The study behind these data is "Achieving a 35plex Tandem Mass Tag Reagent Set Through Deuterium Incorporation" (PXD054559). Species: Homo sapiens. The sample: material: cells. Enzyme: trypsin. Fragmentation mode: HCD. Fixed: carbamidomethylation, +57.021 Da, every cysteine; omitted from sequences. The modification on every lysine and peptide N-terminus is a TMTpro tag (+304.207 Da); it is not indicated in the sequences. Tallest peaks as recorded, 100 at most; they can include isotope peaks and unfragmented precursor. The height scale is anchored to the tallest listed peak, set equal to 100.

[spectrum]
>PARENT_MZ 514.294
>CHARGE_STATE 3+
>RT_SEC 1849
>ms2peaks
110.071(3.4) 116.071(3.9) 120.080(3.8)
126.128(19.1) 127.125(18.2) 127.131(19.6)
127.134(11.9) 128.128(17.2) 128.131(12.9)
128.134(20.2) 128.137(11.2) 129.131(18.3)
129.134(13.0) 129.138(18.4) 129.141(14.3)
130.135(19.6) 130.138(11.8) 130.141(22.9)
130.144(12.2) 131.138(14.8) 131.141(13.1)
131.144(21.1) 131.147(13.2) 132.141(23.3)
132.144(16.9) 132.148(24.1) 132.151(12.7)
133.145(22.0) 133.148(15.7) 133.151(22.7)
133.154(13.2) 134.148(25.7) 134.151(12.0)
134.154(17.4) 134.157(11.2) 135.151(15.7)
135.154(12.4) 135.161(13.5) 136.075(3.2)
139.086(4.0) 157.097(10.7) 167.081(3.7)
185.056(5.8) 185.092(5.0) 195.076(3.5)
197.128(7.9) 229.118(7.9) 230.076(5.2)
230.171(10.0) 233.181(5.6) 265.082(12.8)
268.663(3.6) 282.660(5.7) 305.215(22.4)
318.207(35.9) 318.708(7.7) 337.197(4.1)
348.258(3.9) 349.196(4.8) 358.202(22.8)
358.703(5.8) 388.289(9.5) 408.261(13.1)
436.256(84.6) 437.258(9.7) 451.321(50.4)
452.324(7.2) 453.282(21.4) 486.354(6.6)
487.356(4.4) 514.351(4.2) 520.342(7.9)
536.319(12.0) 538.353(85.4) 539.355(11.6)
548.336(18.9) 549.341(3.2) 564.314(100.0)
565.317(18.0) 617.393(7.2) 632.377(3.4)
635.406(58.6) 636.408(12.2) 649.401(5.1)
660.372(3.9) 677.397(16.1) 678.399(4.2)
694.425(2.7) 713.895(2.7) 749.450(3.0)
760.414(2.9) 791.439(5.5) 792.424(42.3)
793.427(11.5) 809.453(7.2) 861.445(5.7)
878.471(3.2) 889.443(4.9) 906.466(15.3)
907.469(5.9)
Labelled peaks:
* 126.13 = reporter
* 127.13 = reporter
* 127.13 = reporter
* 127.13 = reporter
* 128.13 = reporter
* 128.13 = reporter
* 128.13 = reporter
* 128.14 = reporter
* 129.13 = reporter
* 129.13 = reporter
* 129.14 = reporter
* 129.14 = reporter
* 130.14 = reporter
* 130.14 = reporter
* 130.14 = reporter
* 130.14 = reporter
* 131.14 = reporter
* 131.14 = reporter
* 131.14 = reporter
* 131.15 = reporter
* 132.14 = reporter
* 132.14 = reporter
* 132.15 = reporter
* 132.15 = reporter
* 133.15 = reporter
* 133.15 = reporter
* 133.15 = reporter
* 133.15 = reporter
* 134.15 = reporter
* 134.15 = reporter
* 134.15 = reporter
* 134.16 = reporter
* 135.15 = reporter
* 135.15 = reporter
* 135.16 = reporter
* 157.10 = internal PS-CO
* 167.08 = internal PS-H2O
* 185.09 = internal PS
* 229.12 = internal LD
* 230.08 = internal DN
* 305.22 = cleaved tag
* 318.21 = y3++
* 318.71 = y3++ iso1
* 408.26 = a1+
* 436.26 = b1+
* 437.26 = b1+ iso1
* 451.32 = y1+
* 452.32 = y1+ iso1
* 520.34 = y2-H2O+
* 536.32 = a2+
* 538.35 = y2+
* 539.36 = y2+ iso1
* 564.31 = b2+
* 565.32 = b2+ iso1
* 617.39 = y3-H2O+
* 635.41 = y3+
* 636.41 = y3+ iso1
* 649.40 = a3+
* 660.37 = b3-NH3+
* 677.40 = b3+
* 678.40 = b3+ iso1
* 749.45 = y4+
* 792.42 = b4+
* 793.43 = b4+ iso1
* 878.47 = a5+
* 889.44 = b5-NH3+
* 906.47 = b5+
* 907.47 = b5+ iso1
Possible identities: {"MQLDNPSK": "99%"}
Intensity explained: 86%
Protein: Acetyl-CoA carboxylase 1 (ACACA, Q13085)
Measured neutral mass: 1539.860 Da
Stretches of unproven order: none